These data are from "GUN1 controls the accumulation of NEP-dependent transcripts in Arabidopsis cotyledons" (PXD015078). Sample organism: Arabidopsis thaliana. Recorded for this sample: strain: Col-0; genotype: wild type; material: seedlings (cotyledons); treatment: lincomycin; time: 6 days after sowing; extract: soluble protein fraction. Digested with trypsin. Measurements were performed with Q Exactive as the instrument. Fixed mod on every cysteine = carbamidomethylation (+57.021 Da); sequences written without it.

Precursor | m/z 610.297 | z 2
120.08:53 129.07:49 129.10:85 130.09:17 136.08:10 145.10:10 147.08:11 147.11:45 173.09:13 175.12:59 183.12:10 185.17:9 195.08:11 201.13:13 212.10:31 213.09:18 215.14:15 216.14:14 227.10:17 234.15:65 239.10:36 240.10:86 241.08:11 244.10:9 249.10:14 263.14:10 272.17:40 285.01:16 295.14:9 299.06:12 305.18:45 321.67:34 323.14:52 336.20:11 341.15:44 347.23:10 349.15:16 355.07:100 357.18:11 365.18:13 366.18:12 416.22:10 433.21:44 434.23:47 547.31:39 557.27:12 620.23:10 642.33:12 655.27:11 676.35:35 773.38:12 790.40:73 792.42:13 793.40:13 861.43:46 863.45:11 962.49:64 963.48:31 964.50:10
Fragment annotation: 147.11 y1; 234.15 y2; 305.18 y3; 434.23 y4; 547.31 y5; 676.35 y6; 790.40 y7; 861.43 y8; 962.49 y9; 129.10 y1-H2O; 130.09 y1-NH3; 216.14 y2-H2O; 416.22 y4-H2O; 773.38 y7-NH3; 240.10 b2-H2O; 241.08 b2-NH3; 341.15 b3-H2O; 655.27 b6-H2O; 145.10 internal TA-CO; 173.09 internal TA; 244.10 internal NE; 357.18 internal NEL
Call: EQTANELEASK (very high)
Molecular formula: C49H82N14O22
Theoretical neutral mass: 1218.5728 Da
Matched intensity: 48%
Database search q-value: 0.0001
Observed mass: 1218.579 Da